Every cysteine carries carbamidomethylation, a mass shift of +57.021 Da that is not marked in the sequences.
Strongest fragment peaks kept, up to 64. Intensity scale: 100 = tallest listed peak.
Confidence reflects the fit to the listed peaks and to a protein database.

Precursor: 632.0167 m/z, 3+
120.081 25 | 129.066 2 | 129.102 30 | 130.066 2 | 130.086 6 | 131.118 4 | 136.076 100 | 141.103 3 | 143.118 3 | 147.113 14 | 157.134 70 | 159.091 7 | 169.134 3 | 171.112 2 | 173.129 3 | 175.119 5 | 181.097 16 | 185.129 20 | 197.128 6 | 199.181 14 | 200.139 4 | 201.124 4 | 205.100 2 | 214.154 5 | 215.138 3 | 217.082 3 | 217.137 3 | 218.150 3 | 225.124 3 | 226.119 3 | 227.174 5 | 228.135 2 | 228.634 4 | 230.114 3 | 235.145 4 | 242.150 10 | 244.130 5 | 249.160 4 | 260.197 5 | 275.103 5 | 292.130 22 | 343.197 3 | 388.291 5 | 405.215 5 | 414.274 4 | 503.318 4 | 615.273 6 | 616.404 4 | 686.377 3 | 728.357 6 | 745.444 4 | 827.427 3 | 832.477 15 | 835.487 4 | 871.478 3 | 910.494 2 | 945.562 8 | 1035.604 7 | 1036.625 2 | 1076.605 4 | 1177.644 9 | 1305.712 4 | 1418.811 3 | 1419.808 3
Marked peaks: 147.113 is y1 +K | 260.197 is y2 +I | 388.291 is y3 +K | 503.318 is y4 +D | 616.404 is y5 +I | 745.444 is y6 +E | 832.477 is y7 +S | 945.562 is y8 +L | 1076.605 is y9 +M | 1177.644 is y10 +T | 1305.712 is y11 +Q | 185.129 is b2 +AL | 129.102 is y1-18 | 130.086 is y1-17 | 157.134 is a2 | 173.129 is int. LS-28 | 201.124 is int. LS | 214.154 is int. QL-28 | 217.082 is int. SE | 230.114 is int. QT | 242.150 is int. QL | 244.130 is int. DK | 292.130 is int. YQ | 343.197 is int. LQT | 405.215 is int. LYQ | 136.076 is immonium Y
Potential peptides:
1. ALYQLQTMLSEIDKIK - 0.99
Modifications: none
Elemental formula: C85H144N20O26S
Monoisotopic mass: 1893.0281 Da
Precursor error: +0.1 ppm
Bonds covered: 12 of 15
Observed mass: 1893.028 Da

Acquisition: Proteins were digested with trypsin. Measured on Q Exactive HF (HCD).